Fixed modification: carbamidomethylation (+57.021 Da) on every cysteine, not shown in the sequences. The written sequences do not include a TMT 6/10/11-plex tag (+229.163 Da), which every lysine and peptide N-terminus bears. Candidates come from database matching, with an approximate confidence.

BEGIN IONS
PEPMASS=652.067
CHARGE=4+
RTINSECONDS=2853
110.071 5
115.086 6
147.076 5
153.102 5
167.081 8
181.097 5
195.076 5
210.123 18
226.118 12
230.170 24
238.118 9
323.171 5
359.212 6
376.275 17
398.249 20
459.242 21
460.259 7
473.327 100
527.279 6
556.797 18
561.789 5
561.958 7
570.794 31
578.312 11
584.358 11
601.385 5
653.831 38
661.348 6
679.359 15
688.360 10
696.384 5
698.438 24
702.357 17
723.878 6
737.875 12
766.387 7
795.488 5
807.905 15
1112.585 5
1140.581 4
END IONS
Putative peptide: ETPRPEGGSPS[+79.9663]PAGT[+79.9663]PPQPK - 95%
Elemental formula: C101[13C]8H177N27[15N]2O40P2; Matched intensity: 68%; Bond coverage: 9 of 19; Neutral mass: 2604.239 Da; Order not fixed by the main ion series: P3-G8, P10-T15
Fragment annotation: 473.327 is y2, 653.831 is b11-H3PO4 2+, 570.794 is b9 2+, 698.438 is y4, 230.170 is intact tag, 398.249 is y5 2+, 376.275 is y1, 702.357 is b12-H3PO4 2+, 737.875 is b13-H3PO4 2+, 226.118 is internal PQ, 584.358 is y3-NH3, 766.387 is b14-H3PO4 2+, 460.259 is b2, 527.279 is b8 2+, 359.212 is b1, 795.488 is y5, 323.171 is internal PPQ, 601.385 is y3, 696.384 is b4-NH3, 561.789 is b9-H2O 2+, 1112.585 is a9, 1140.581 is b9

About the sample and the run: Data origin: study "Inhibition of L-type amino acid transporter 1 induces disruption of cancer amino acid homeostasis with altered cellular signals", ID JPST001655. The sample was prepared from Homo sapiens. Recorded for this sample: material: biliary tract cancer cells; strain: KKU-055; time: 30 min; extract: Fe(III)-IMAC phosphopeptide enrichment. Proteolysis: trypsin. The instrument used was Q Exactive.